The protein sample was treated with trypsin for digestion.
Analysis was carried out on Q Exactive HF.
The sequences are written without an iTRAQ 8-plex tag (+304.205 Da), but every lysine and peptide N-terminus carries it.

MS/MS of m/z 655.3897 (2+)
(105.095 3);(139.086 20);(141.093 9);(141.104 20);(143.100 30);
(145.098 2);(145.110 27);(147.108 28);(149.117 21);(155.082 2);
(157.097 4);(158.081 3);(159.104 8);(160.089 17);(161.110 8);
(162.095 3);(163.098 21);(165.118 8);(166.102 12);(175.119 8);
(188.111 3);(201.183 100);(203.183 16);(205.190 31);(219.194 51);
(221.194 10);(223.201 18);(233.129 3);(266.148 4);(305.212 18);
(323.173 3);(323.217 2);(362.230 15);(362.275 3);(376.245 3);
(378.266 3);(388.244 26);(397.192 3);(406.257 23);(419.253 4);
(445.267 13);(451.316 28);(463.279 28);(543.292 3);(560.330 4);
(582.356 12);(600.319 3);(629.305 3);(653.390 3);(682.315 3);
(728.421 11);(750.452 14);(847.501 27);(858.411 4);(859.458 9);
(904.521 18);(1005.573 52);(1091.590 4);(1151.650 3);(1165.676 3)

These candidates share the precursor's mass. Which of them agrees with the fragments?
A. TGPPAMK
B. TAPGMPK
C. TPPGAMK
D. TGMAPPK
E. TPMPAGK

Choice A, TGPPAMK.

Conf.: 0.99
Peak assignments:
266.148 int PPA
305.212 whole tag
378.266 a1
406.257 b1
445.267 b2-18
451.316 y1
463.279 b2
560.330 b3
582.356 y2
653.390 y3
728.421 b5
750.452 y4
847.501 y5
859.458 b6
904.521 y6